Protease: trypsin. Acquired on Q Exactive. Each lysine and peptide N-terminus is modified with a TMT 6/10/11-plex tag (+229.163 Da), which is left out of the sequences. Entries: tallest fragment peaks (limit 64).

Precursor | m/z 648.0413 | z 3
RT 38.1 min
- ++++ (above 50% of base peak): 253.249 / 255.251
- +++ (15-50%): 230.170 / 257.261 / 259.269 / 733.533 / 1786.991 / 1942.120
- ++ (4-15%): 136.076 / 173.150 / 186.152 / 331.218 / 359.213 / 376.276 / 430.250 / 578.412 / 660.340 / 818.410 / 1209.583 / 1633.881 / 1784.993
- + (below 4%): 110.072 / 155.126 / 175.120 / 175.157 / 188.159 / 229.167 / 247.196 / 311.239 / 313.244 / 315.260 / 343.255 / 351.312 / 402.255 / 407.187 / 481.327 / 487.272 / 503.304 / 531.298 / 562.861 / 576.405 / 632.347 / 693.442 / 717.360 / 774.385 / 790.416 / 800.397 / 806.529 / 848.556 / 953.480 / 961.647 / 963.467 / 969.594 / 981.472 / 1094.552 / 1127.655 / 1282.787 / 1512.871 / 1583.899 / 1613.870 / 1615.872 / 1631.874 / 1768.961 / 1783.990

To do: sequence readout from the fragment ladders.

The precursor's neutral mass is 1941.102 Da, given m/z 648.0413 and charge 3+.

The y series goes from the C-terminus, and its starting value is water plus a proton (19.018):
y1 376.276: +357.258 = K(+229.16)
y2 733.533: +357.257 = K(+229.16)
y3 848.556: +115.023 = D
y4 961.647: +113.091 = L/I
y(n) 1282.787: +321.140 = an open gap
y(n) 1512.871: +230.084 = a gap (could be E + T, in either order)
y(n) 1583.899: +71.028 = A
MH+ exceeds the last y ion by 358.21, corresponding to E with the terminal +229.16

b series, reading in from the N-terminus, initial value a proton (1.007):
b1 359.213: +358.206 = E with the terminal +229.16
b2 430.250: +71.037 = A
b3 531.298: +101.048 = T
b4 660.340: +129.042 = E
b5 717.360: +57.020 = G
b6 818.410: +101.050 = T
b7 981.472: +163.062 = Y
b8 1094.552: +113.080 = L/I
b9 1209.583: +115.031 = D
Last b ion to whole peptide (MH+, less water): 714.52 = perhaps K(+229.16) + K(+229.16)

The matched peptide reads EATEGTYIDKK and has a calculated mass of 1941.103 Da. Caveat: nothing in these steps tells L from I.

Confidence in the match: 0.99
Explained peaks: y(1) (376.276), y(2) (733.533), y(3) (848.556), y(4) (961.647), y(4)++ (481.327), y(5)++ (562.861), y(7) (1282.787), y(9) (1512.871), y(10) (1583.899), b(1) (359.213), b(2) (430.250), b(3) (531.298), b(4) (660.340), b(5) (717.360), b(6) (818.410), b(7) (981.472), b(8) (1094.552), b(9) (1209.583), b(6)-H2O (800.397), b(7)-H2O (963.467), a(1) (331.218), a(2) (402.255), a(3) (503.304), a(4) (632.347), a(6) (790.416), a(7) (953.480), precursor (1942.120), immonium Y (136.076), tag ion (230.170)